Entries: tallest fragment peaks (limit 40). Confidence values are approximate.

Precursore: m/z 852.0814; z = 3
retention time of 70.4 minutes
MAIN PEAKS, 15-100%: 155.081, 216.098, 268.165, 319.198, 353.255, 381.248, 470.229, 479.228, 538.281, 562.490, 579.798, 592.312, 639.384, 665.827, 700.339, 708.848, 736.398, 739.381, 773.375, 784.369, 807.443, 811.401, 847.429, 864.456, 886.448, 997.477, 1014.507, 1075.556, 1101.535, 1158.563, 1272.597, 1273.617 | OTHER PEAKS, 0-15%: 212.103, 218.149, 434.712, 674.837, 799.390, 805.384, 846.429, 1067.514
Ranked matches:
1) GPGILSMANAGPNTNGSQFFIC[Carbamidomethyl]TAK with an M+1 precursor (strong)
Modified residues: carbamidomethylation on C22; Molecular formula: C110H173N31O35S2; Calculated mass: 2552.2152 Da; Intensity explained: 61%; Protein's organism: Homo sapiens; Observed mass: 2553.222 Da (M+1 peak)
Marked peaks: 155.081 -> b(2), 212.103 -> b(3), 216.098 -> internal-NT, 218.149 -> y(2), 268.165 -> internal-PGI, 319.198 -> y(3), 381.248 -> internal-PGIL, 479.228 -> y(4), 592.312 -> y(5), 739.381 -> y(6), 784.369 -> y(14)-NH3^2, 886.448 -> y(7), 997.477 -> y(8)-NH3, 1014.507 -> y(8), 1101.535 -> y(9), 1158.563 -> y(10), 1272.597 -> y(11)

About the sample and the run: Species sampled: Homo sapiens. Experimental condition: strain: NB4; material: cells; medium: RPMI-1640; method: label-free nanoLC-MS/MS, Q Exactive, Top10 HCD. These are HCD spectra.